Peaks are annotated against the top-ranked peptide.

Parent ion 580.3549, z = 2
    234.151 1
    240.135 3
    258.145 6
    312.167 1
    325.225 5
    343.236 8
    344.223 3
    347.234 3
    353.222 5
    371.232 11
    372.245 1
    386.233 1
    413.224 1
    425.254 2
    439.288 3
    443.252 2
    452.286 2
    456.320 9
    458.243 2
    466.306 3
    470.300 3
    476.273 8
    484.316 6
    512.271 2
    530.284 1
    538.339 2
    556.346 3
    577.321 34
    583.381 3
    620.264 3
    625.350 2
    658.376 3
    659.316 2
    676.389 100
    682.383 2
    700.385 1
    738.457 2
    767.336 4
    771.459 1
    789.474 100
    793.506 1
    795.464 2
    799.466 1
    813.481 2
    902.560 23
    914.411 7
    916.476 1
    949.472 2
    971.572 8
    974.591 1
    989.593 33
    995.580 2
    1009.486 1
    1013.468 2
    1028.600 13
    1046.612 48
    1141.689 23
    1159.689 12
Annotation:
mz,ion
240.135,b_3-H2O
258.145,b_3
343.236,a_4
347.234,y_3
353.222,b_4-H2O
371.232,b_4
386.233,y_7-H2O^2
443.252,IVTE internal
456.320,a_5
466.306,b_5-H2O
476.273,y_4
484.316,b_5
577.321,y_5
583.381,b_6
658.376,y_6-H2O
676.389,y_6
771.459,y_7-H2O
789.474,y_7
795.464,b_8-H2O
813.481,b_8
902.560,y_8
971.572,y_9-H2O
989.593,y_9
995.580,b_10-H2O
1028.600,y_10-H2O
1046.612,y_10
Assignment: LGSLIVTELSK [99%]
PTMs: none; Calculated mass: 1158.6860 Da; Error: +8.0 ppm; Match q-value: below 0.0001; Neutral mass: 1158.695 Da; Stretches of unproven order: L9-K11

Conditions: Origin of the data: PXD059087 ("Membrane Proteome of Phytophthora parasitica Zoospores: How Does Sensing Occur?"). The sample comes from Phytophthora nicotianae. Conditions of this sample: material: zoospore flagella membrane fraction; time: zoospore stage; medium: V8 liquid medium, then 2% water agar for 7 days, zoospores released in water; extract: membrane-enriched (Mem-PER), SDS-PAGE gel band in-gel tryptic digest. Enzymatic digestion was performed using trypsin. Measurements were performed with timsTOF Pro as the instrument.